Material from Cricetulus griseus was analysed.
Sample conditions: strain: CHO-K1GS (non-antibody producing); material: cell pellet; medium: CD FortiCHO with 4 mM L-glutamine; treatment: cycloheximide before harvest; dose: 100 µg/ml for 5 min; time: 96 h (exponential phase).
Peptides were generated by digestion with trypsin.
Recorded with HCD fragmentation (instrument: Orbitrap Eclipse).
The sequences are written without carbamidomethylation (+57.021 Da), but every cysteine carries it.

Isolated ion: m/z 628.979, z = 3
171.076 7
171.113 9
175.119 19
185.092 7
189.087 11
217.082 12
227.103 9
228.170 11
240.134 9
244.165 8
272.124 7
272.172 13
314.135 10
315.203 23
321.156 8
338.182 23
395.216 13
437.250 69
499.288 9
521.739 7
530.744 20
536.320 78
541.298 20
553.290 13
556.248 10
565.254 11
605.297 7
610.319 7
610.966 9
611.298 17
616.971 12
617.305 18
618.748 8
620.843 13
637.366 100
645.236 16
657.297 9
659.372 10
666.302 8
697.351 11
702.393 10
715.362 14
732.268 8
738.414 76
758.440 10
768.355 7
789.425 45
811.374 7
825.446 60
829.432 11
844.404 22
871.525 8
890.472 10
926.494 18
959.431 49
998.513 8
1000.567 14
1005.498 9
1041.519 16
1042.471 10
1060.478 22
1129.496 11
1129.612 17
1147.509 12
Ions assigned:
175.119  y1
338.182  y2
437.250  y3
536.320  y4
637.366  y5
738.414  y6
825.446  y7
926.494  y8
1041.519  y9
228.170  b2
315.203  b3
541.298  b5
715.362  b7
844.404  b8
959.431  b9
1060.478  b10
530.744  b10++
1147.509  b11
321.156  y2-NH3
610.319  b6-H2O
611.298  b6-NH3
697.351  b7-H2O
1042.471  b10-H2O
521.739  b10-H2O++
1129.496  b11-H2O
565.254  b11-H2O++
666.302  b13-H2O++
171.076  int(TS-H2O)
185.092  int(SP)
189.087  int(TS)
217.082  int(ES)
227.103  int(PE)
314.135  int(SPE)
645.236  int(PESSED)
Leading candidate: KVSPESSEDTSTTVVYR
Reliability: 0.99
Modifications: none; Intensity explained: 70%; Protein: glutaminase (A0A8C2M5D0); Location: 564-580; Taxon: Cricetulus griseus; Precursor neutral mass: 1883.915 Da